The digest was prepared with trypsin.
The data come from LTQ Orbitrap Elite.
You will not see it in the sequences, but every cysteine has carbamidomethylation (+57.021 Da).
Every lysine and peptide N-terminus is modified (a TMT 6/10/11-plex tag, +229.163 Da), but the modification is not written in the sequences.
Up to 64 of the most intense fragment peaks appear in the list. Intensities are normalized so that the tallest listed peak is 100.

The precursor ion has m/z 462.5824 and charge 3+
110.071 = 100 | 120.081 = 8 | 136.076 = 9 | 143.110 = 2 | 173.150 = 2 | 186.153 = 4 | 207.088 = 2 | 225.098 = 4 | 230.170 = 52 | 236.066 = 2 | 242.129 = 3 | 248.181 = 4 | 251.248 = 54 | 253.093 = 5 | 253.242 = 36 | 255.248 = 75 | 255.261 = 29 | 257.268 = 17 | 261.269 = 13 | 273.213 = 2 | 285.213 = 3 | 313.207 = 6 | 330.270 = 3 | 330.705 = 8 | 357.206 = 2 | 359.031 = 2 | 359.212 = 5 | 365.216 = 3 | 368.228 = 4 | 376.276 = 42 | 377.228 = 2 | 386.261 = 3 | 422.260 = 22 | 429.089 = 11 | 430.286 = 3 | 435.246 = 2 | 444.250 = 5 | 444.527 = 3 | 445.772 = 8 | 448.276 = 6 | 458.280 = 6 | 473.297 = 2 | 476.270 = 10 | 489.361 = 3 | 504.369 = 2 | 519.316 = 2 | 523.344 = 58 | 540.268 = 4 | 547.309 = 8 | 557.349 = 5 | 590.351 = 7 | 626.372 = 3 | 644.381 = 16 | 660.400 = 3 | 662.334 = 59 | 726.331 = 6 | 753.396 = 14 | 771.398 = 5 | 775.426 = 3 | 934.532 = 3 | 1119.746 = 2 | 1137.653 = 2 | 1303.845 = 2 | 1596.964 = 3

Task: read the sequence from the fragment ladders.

Neutral precursor mass: 1384.725 Da, from m/z 462.5824 at charge 3+.

y series from the C-terminal end, starting value H2O + H+ (19.018):
y1 376.276: +357.258 = K(+229.16)
y2 523.344: +147.068 = F
y3 660.400: +137.056 = H
y4 775.426: +115.026 = D
What is left from the last y ion to MH+: 610.31 = residues left unassigned

b series from the N-terminal end, starting value H+ (1.007):
b2 540.268: +539.261 = a gap consistent with M(+15.99) + Y, after taking off the terminal +229.16
b ion 726.331: +186.063 = a gap consistent with W, or A + D, or E + G
From the end of the b ladder to the whole peptide (MH+, less water): 641.39 = residues left unassigned

b 540.268 plus y 775.426 differs from the neutral mass plus two protons by 71.05 = A

These steps get as far as (539.261 Da)ADHFK, leaving the gaps open.

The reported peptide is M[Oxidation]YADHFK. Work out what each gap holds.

[TMT6plex]-M[Oxidation]Y weighs 539.262, for the gap of 539.261.
Its calculated mass is 1384.722 Da, and the precursor gives 1384.725.

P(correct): 0.99
Annotation: 110.071 Imm-H, 120.081 Imm-F, 136.076 Imm-Y, 230.170 intact tag, 330.705 y3^2+, 376.276 y1, 476.270 b2-CH4SO, 523.344 y2, 540.268 b2, 547.309 b3-CH4SO, 660.400 y3, 662.334 b4-CH4SO, 726.331 b4, 775.426 y4